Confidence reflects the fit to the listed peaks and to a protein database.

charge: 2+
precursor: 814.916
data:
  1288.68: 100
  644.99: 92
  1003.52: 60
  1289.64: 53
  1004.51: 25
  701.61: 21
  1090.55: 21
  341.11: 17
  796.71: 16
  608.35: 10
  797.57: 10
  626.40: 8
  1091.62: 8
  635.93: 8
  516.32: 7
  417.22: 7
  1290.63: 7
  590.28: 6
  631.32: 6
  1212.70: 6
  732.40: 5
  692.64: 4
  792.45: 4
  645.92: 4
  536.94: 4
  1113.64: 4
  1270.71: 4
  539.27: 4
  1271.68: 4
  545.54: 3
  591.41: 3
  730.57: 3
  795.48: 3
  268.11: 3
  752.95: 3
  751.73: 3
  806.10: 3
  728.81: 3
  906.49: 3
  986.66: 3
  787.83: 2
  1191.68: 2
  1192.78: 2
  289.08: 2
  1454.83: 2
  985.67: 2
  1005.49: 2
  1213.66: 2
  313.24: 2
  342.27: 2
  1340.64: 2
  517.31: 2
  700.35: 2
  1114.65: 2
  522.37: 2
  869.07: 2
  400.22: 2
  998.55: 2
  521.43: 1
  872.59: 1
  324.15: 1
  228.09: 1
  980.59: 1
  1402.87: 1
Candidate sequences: {"[+57.0215]-LGLPTSPSSTDVQNR": "fair, 70%"}
Peak annotations: [(313.24, "a3"), (341.11, "b3"), (417.22, "y3"), (516.32, "y4"), (517.31, "y4 isotope"), (539.27, "b5"), (608.35, "b6-H2O"), (626.40, "b6"), (631.32, "y5"), (635.93, "y12-H2O++"), (644.99, "y12++"), (701.61, "y13++"), (732.40, "y6"), (792.45, "b8-H2O"), (806.10, "parent-H2O++"), (906.49, "y8"), (980.59, "b10-H2O"), (998.55, "b10"), (1003.52, "y9"), (1004.51, "y9 isotope"), (1090.55, "y10"), (1091.62, "y10 isotope"), (1113.64, "b11"), (1114.65, "b11 isotope"), (1191.68, "y11"), (1192.78, "y11 isotope"), (1212.70, "b12"), (1213.66, "b12 isotope"), (1270.71, "y12-H2O"), (1288.68, "y12"), (1289.64, "y12 isotope")]

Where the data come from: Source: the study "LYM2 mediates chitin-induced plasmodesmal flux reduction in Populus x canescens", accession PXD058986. Material from Populus tremula x Populus alba was analysed. The sample: strain: INRA 717-1B4; material: leaf; extract: chitin bead affinity pull-down, SDS-PAGE gel slice in-gel tryptic digest. The proteins had been digested by trypsin. Acquisition was done on LTQ Orbitrap Velos. Fragment m/z values are accurate only to about 0.5.